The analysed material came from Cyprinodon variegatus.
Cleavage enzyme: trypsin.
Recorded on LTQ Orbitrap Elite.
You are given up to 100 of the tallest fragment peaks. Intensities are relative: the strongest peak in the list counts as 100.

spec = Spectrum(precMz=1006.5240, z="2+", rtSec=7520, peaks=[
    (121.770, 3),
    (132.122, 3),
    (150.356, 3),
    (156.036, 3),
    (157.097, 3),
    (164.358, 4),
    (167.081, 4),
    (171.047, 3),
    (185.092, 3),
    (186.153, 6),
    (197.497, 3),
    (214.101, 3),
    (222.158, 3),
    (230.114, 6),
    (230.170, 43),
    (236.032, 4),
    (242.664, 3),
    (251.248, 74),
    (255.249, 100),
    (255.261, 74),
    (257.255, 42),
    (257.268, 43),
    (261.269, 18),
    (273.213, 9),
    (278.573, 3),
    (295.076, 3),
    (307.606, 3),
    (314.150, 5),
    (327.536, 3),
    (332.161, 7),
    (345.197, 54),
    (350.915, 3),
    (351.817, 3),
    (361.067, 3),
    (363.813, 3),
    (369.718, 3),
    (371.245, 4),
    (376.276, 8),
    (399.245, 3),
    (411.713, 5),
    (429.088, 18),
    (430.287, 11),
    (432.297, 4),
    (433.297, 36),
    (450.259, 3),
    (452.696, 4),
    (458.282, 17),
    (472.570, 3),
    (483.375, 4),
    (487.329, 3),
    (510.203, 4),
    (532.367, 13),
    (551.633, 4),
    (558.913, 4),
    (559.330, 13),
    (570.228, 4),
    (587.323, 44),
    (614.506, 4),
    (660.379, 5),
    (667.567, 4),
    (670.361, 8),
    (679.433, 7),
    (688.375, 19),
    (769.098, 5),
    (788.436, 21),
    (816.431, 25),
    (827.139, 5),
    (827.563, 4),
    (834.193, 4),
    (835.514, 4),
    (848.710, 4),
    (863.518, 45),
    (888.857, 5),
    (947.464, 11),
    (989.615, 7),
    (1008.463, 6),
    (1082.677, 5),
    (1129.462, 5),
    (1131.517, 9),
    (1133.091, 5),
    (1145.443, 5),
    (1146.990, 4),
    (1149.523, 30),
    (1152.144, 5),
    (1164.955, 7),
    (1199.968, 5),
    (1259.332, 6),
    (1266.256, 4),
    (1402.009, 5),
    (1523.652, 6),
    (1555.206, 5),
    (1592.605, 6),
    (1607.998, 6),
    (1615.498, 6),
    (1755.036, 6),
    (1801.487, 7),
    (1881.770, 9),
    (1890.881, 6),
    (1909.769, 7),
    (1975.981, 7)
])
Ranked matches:
1. [+229.1629]-DLETQMSDPSFVGK[+229.1629], high, 99%
Mods: a TMT 6/10/11-plex tag on the N-terminus and a TMT 6/10/11-plex tag on K14
Chemical formula: C82[13C]8H144N18[15N]2O29S
Calculated monoisotopic mass: 2011.0338 Da
Precursor mass error: -0.2 ppm
Source protein: Phosphoglucomutase 1 (A0A3Q2CA10)
Organism: Cyprinodon variegatus
Precursor neutral mass: 2011.033 Da
Residues whose order the peaks leave open: S7-D8, P9-S10
Fragment ions: 376.276 = y1, 433.297 = y2, 532.367 = y3, 679.433 = y4, 863.518 = y6, 345.197 = b1, 458.282 = b2, 587.323 = b3, 688.375 = b4, 816.431 = b5, 947.464 = b6, 1149.523 = b8, 670.361 = b4-H2O, 1131.517 = b8-H2O, 430.287 = a2, 559.330 = a3, 660.379 = a4, 788.436 = a5, 314.150 = internal-PSF-H2O, 332.161 = internal-PSF, 230.170 = intact tag